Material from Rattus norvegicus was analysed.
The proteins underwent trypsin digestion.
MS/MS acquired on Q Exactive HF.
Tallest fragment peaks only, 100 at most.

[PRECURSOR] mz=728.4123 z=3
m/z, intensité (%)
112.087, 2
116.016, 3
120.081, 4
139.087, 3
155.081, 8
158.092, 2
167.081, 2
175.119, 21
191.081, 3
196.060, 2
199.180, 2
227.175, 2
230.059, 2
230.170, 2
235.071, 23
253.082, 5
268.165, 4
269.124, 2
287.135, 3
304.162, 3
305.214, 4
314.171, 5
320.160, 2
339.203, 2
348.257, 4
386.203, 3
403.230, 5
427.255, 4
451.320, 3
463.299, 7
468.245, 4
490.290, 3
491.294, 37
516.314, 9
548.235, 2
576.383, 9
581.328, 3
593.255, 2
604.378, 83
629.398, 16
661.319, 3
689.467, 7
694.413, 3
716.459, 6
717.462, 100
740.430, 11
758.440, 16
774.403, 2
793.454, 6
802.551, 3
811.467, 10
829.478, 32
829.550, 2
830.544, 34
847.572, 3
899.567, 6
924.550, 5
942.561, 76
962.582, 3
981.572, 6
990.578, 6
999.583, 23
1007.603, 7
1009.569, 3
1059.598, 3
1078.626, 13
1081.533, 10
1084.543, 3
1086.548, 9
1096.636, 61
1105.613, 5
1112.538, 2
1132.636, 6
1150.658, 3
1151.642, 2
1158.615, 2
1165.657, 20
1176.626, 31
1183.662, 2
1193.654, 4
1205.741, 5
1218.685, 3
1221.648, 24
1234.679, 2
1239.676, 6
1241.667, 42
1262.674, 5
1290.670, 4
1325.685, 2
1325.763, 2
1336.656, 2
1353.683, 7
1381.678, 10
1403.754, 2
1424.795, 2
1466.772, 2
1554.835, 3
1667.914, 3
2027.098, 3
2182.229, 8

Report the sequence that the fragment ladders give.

The precursor at m/z 728.4123 with charge 3+ has a neutral mass of 2182.215 Da.

y series, C-terminal residue first, counted from water plus a proton (19.018):
y1 175.119: +156.101 = R
y2 304.162: +129.043 = E
y3 403.230: +99.068 = V
y4 516.314: +113.084 = L/I
y5 629.398: +113.084 = L/I
y6 758.440: +129.042 = E
y7 829.478: +71.038 = A
y8 942.561: +113.083 = L/I
y9 999.583: +57.022 = G
y10 1096.636: +97.053 = P
y11 1193.654: +97.018 = N(-17.03)
y12 1353.683: +160.029 = C(+57.02)
y13 1466.772: +113.089 = L/I
Difference between MH+ and the last y ion: 716.45 = an unresolved gap

Reading the b ions from the N-terminus, with a proton (1.007) as the start:
b1 491.294: +490.287 = W with the terminal +304.21
b2 604.378: +113.084 = L/I
b3 717.462: +113.084 = L/I
b4 830.544: +113.082 = L/I
b5 990.578: +160.034 = C(+57.02)
b 1241.667: +251.089 = perhaps H + N (order unknown)
b 1554.835: +313.168 = an unresolved gap
b 1667.914: +113.079 = L/I

The match is the peptide (tmtpro)-WLLLC(cam)N(-nh3)PGLAEIIVER. Its calculated mass is 2182.214 Da. Caveat: nothing in these steps tells L from I.

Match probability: 90%
Interpreted peaks:
717.462	b3
604.378	b2
942.561	y8
1096.636	y10
1241.667	b8
491.294	b1
830.544	b4
829.478	y7
1176.626	y11-NH3
999.583	y9
175.119	y1
629.398	y5
758.440	y6
1078.626	y10-H2O
740.430	y6-H2O
811.467	y7-H2O
576.383	a2
516.314	y4
155.081	internal PG
689.467	a3
463.299	a1
1353.683	y12
981.572	y9-H2O
990.578	b5
924.550	y8-H2O
403.230	y3
314.171	internal LAE
268.165	internal PGL
305.214	tag ion
427.255	internal LAEI
1193.654	y11
468.245	internal PGLAE
802.551	a4
581.328	internal PGLAEI
962.582	a5
386.203	y3-NH3
1554.835	b11
287.135	y2-NH3
1667.914	b12
304.162	y2
339.203	internal PGLA
199.180	internal LL-CO
1466.772	y13
227.175	internal LL
158.092	y1-NH3
112.087	imm R-NH3
1336.656	y12-NH3